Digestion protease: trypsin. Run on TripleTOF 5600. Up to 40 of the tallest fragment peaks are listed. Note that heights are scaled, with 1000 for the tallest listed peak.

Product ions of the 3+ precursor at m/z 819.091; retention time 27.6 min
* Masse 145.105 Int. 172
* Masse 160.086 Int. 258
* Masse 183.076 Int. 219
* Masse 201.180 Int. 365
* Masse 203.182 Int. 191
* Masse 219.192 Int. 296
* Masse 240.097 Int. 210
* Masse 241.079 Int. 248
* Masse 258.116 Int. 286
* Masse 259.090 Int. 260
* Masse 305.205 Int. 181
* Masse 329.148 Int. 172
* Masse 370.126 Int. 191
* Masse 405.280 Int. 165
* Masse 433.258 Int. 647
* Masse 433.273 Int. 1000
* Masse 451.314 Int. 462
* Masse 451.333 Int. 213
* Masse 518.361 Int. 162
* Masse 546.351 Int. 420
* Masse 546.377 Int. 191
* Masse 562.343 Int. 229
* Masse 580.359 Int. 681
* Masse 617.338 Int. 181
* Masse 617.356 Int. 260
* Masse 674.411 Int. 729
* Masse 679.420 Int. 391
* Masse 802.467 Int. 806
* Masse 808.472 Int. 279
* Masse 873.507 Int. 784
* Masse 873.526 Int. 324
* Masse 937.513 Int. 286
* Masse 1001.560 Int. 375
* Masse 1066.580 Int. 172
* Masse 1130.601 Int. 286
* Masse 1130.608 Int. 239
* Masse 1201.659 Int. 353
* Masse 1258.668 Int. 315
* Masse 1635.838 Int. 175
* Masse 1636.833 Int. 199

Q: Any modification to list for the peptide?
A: Yes. What should be reported: an iTRAQ 8-plex tag on the N-terminus and an iTRAQ 8-plex tag on K16.

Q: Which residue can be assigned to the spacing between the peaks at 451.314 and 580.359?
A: The separation is 129.045, consistent with glutamate (E) at residue mass 129.043.

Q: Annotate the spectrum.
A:
| m/z | ion |
|---|---|
| 241.079 | int. EE-H2O |
| 259.090 | int. EE |
| 405.280 | a1 |
| 433.273 | b1 |
| 451.314 | y1 |
| 518.361 | a2 |
| 546.351 | b2 |
| 562.343 | y2-H2O |
| 580.359 | y2 |
| 674.411 | b3 |
| 679.420 | y3 |
| 802.467 | b4 |
| 808.472 | y4 |
| 873.507 | b5 |
| 937.513 | y5 |
| 1001.560 | b6 |
| 1130.608 | b7 |
| 1201.659 | b8 |
| 1258.668 | b9 |

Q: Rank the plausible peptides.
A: [iTRAQ8plex]-QLQQAQEAGMEEEVEK[iTRAQ8plex]
Reliability: confident

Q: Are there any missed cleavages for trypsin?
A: The peptide contains none.

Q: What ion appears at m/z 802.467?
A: Peak at m/z 802.467, assigned b4: the first 4 residues (QLQQ), charge 1+.

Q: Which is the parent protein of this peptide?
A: Flap endonuclease 1 (Fen1, P39749), residues 108 to 123.